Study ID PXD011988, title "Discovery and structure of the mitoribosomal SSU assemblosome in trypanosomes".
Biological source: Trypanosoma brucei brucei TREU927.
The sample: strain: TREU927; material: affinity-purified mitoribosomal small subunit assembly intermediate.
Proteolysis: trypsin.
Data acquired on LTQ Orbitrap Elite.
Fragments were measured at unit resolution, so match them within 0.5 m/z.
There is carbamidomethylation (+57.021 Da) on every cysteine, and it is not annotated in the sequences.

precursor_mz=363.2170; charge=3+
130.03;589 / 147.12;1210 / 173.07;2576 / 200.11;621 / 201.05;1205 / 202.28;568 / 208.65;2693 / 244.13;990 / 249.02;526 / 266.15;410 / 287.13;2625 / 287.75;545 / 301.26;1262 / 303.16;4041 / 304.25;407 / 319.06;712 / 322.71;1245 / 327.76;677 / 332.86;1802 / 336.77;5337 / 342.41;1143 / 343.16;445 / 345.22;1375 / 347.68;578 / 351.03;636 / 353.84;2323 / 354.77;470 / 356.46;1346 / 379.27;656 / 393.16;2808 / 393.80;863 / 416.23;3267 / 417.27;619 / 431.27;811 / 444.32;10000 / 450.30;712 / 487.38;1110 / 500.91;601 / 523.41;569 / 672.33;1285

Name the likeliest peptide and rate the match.
SLRPFAIQR (0.99)

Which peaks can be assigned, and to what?
444.32: y7++
336.77: b6++
303.16: y2
416.23: y3
393.16: b7++
208.65: y3++
173.07: a2
672.33: b6
301.26: b5++
201.05: b2
487.38: y4
244.13: y4++
327.76: b6-H2O++
417.27: y3 13C
500.91: y8++

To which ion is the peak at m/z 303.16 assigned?
The ion y2 gives the peak at m/z 303.16; it corresponds to the last 2 residues (QR), charge 1+.

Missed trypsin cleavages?
The peptide contains none.

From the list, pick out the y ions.
y2, y3, y4, y7 and y8.

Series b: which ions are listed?
b2, b5, b6 and b7.